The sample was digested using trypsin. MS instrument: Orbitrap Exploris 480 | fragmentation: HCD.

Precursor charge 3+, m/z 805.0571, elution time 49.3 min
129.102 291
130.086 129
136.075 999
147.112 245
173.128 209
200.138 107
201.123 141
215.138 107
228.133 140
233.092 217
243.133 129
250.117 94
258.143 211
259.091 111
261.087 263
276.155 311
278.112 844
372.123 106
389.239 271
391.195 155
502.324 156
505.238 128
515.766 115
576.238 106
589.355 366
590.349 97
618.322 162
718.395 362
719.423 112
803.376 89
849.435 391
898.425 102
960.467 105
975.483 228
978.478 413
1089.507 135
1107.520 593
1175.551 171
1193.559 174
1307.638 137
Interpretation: YNINLKNDMSIEEMESLIEK 99%
Chemical formula: C103H169N25O37S2
Theoretical neutral mass: 2412.1553 Da
Error: -2.4 ppm
Intensity explained: 91%
Precursor neutral mass: 2412.149 Da
Order not shown by the fragments: Y1-N2, K6-D8
Fragment matches:
y1 147.112
y2 276.155
y3 389.239
y4 502.324
y5 589.355
y6 718.395
y7 849.435
y8 978.478
y9 1107.520
y11 1307.638
y15 2+ 898.425
b2 278.112
b3 391.195
b4 505.238
b5 618.322
b8 975.483
b10 1193.559
y1-H2O 129.102
y1-NH3 130.086
y2-H2O 258.143
y8-H2O 960.467
b2-NH3 261.087
b9-NH3 1089.507
b10-H2O 1175.551
a2 250.117
int SI-CO 173.128
int NI-CO 200.138
int SI 201.123
int IE-CO 215.138
int NI 228.133
int IE 243.133
int EE 259.091
imm. Y 136.075